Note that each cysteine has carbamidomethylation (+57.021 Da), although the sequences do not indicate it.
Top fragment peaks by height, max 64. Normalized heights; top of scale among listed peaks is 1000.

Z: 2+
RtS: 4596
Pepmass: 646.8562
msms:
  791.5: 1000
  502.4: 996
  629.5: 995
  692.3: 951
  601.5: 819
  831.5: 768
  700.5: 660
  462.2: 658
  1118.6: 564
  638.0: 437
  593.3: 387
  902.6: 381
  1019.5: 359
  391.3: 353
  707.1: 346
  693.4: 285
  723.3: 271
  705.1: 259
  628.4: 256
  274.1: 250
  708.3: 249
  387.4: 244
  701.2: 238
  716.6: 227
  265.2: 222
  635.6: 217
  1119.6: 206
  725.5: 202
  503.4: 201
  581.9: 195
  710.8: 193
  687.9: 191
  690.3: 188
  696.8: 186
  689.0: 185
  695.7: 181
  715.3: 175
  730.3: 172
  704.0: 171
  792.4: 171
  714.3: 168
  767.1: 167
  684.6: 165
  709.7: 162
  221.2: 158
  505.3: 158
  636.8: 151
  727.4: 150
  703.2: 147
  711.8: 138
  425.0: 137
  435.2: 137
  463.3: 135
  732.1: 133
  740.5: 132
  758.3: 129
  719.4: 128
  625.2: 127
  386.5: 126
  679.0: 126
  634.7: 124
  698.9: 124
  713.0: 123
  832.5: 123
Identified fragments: 274.1 -> y2; 387.4 -> y3; 391.3 -> b3; 462.2 -> b4; 463.3 -> b4 M+1; 502.4 -> y4; 503.4 -> y4 M+1; 581.9 -> y10^2; 593.3 -> b5; 601.5 -> y5; 638.0 -> prec-H2O^2; 692.3 -> b6; 693.4 -> b6 M+1; 700.5 -> y6; 791.5 -> b7; 792.4 -> b7 M+1; 831.5 -> y7; 832.5 -> y7 M+1; 902.6 -> y8; 1019.5 -> b9; 1118.6 -> b10; 1119.6 -> b10 M+1
Assignment: [Carbamyl]-SFLAMVVDIVR
ID confidence: 0.90
Chemical formula: C58H97N15O16S | Calculated monoisotopic mass: 1291.6958 Da | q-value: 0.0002 | Observed mass: 1291.698 Da

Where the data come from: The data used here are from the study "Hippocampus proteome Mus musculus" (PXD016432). Taxon: Mus musculus. Cleaved with trypsin. Data were collected with CID fragmentation on Orbitrap Fusion ETD. Fragments were measured at unit resolution, so match them within 0.5 m/z.